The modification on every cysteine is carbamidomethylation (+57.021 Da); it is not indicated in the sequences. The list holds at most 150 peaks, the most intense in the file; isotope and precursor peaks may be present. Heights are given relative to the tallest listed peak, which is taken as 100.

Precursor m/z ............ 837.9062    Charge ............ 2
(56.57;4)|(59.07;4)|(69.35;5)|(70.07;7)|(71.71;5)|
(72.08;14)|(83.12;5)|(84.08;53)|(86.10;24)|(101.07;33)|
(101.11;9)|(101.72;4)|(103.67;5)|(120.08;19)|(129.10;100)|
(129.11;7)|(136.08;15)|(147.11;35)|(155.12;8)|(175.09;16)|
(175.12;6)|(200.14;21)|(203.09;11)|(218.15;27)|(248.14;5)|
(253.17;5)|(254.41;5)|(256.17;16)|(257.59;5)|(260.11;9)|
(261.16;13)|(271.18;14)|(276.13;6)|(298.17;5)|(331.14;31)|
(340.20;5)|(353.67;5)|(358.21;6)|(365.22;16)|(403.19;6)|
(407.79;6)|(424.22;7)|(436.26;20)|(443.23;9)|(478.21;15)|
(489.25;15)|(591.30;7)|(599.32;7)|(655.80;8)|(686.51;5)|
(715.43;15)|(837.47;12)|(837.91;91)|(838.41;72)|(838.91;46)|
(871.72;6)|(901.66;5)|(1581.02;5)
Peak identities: 147.11 [y1+]; 218.15 [y2+]; 365.22 [y3+]; 436.26 [y4+]; 599.32 [y5+]; 200.14 [b2+]; 271.18 [b3+]; 358.21 [b4+]; 489.25 [b5+]; 655.80 [b12++]; 129.10 [y1-H2O+]; 253.17 [b3-H2O+]; 340.20 [b4-H2O+]; 101.11 [a1+]; 837.91 [parent++]; 84.08 [imm K-NH3]; 86.10 [imm L/I]; 120.08 [imm F]; 136.08 [imm Y]; 838.41 [parent++ isotope]; 838.91 [parent++ 2nd isotope]
Putative peptide: KAASMTDEELYAFAK (confidence 0.99)
Mods: none
Calculated mass: 1673.7971 Da
Error: +0.5 ppm
Explained intensity: 65%
Bond coverage: 9 of 14
Source protein: pyridoxal 5'-phosphate synthase (glutamine hydrolyzing) (CNAG_06908, J9VNI1)
Position in protein: 213-227
Organism: Cryptococcus neoformans

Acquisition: Sample species: Cryptococcus neoformans VNI. Proteins were cut into peptides with trypsin. Measured on Q Exactive HF.